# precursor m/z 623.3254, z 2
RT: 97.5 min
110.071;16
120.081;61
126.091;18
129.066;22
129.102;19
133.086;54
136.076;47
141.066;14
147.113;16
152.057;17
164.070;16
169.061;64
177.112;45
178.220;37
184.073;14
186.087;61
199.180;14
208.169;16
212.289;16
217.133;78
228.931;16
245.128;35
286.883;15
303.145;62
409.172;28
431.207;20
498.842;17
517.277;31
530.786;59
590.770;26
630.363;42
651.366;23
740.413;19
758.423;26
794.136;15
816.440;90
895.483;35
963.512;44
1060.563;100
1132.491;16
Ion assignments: y2+ +HF = 303.145, y4+ +TL = 517.277, y5+ +L = 630.363, y6+ +W = 816.440, y7+ +F = 963.512, y8+ +P = 1060.563, y8++ = 530.786, b2+ +GQ = 186.087, b2-NH3+ = 169.061, internal PF-CO = 217.133, internal PF = 245.128, internal PFW = 431.207, internal PFWLTL = 758.423, imm. H = 110.071, imm. F = 120.081
Putative peptide: GQPFWLTLHF
Estimated probability: 0.99
Mods: none
Explained intensity: 58%
Cleavages seen: 6 of 9
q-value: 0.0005
Protein's organism: Homo sapiens
Stretches of unproven order: G1-Q2, T7-L8, H9-F10

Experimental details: Sample organism: Homo sapiens. Sample details: extract: HLA-I bound peptides (immunoprecipitation). These peptides were analyzed without prior protease digestion. Acquisition: HCD on Orbitrap Fusion Lumos.